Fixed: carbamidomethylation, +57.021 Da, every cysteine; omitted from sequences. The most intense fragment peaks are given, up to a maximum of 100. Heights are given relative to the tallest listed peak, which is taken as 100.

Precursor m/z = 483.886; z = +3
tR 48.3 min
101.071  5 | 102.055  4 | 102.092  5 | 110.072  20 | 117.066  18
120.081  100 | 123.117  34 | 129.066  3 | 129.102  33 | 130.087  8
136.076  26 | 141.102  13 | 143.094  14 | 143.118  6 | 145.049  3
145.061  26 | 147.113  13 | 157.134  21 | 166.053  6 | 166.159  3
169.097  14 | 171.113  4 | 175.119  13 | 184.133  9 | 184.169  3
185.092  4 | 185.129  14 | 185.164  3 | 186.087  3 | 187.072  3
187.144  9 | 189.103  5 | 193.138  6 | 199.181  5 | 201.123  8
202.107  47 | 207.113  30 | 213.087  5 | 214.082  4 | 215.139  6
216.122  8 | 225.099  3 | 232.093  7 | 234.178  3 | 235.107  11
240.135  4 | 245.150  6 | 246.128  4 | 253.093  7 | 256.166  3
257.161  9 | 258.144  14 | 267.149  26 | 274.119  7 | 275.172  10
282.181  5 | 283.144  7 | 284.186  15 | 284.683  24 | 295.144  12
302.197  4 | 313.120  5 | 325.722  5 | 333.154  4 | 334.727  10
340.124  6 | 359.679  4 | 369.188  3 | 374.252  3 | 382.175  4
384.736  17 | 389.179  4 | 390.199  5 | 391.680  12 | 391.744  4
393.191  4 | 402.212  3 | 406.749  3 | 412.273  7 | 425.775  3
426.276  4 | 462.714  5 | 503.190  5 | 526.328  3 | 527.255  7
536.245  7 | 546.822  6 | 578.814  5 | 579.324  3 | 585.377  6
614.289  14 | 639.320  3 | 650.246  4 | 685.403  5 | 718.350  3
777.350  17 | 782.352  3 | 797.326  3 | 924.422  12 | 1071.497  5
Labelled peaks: 101.071 immonium Q, 110.072 immonium H, 117.066 a2, 120.081 immonium F, 129.102 y1-H2O, 130.087 y1-NH3, 136.076 immonium Y, 145.061 b2, 147.113 y1, 214.082 b3-H2O, 232.093 b3, 257.161 y2-H2O, 258.144 y2-NH3, 275.172 y2, 340.124 SHD internal, 382.175 SFF internal, 389.179 y6^2, 390.199 y3, 462.714 y7^2, 503.190 YSHD internal, 527.255 y4, 536.245 y8^2, 614.289 y5, 777.350 y6, 924.422 y7, 1071.497 y8
Ranked matches:
- SGSFFFYSHDQK: almost certain
Theoretical neutral mass: 1448.6361 Da
Matched intensity: 39%

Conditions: Sample species: Ectocarpus siliculosus. Experimental condition: strain: Ec32; material: histones from isolated nuclei; extract: acid-extracted histones, SDS-PAGE gel band, protease digest. Protease used: trypsin. Mass spectrometer Q Exactive HF-X, fragmentation HCD.